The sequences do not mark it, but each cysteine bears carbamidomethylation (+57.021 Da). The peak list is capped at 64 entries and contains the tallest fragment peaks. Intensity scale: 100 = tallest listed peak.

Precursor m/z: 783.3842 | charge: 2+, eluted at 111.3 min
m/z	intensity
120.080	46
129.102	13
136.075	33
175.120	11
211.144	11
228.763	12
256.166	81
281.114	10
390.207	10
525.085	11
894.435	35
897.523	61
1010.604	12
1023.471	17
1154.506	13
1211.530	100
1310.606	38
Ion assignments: 175.12 = y1; 390.21 = y4; 894.44 = y8; 1023.47 = y9; 1154.51 = y10; 1211.53 = y11; 1310.61 = y12; 256.17 = b3; 120.08 = imm. F
Rank 1: AAIVGMEDEFISGAR
Confidence in the match: firm
Mods: none; Molecular formula: C67H108N18O23S; Calculated monoisotopic mass: 1564.7555 Da; Bond coverage: 7 of 14; From protein: Aspartyl aminopeptidase (dnpp-1, Q19087); Position in protein: 247-261; Organism: Caenorhabditis elegans

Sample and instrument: The material is from Caenorhabditis elegans. Conditions of this sample: material: whole animals, neuronal proteins labelled by TurboID; genotype: pkc-1(nj3) loss of function; pan-neuronal TurboID; time: young adult; extract: streptavidin-enriched proteins, total peptides. Cleaved with trypsin. These are HCD spectra acquired on Q Exactive HF.